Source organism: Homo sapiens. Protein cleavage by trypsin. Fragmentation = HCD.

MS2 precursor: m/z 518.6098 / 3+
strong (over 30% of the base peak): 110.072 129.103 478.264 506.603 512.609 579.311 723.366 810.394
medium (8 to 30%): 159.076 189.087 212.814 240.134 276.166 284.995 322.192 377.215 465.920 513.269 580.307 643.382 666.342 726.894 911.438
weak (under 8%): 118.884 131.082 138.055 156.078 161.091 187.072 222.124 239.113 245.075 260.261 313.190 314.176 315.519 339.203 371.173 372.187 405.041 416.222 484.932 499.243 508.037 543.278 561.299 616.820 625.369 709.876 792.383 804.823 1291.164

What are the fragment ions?
y2 +TR 276.17, y3 +T 377.22, y4 +T 478.26, y5 +T 579.31, y6 +S 666.34, y7 +G 723.37, y8 +S 810.39, y9 +T 911.44, y13+++ 465.92, y14++ +G 726.89, b2 +TG 159.08, b4 +KE 416.22, b6 +KV 643.38, b6++ 322.19, y5-H2O 561.30, y8-H2O 792.38, b6-H2O 625.37, b6-H2O++ 313.19, b12-H2O++ 580.31, a2 131.08, p-H2O+++ 512.61, internal TS-CO 161.09, internal TS 189.09

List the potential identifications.
TGKEKVTSGSTTTTR (confidence 0.99)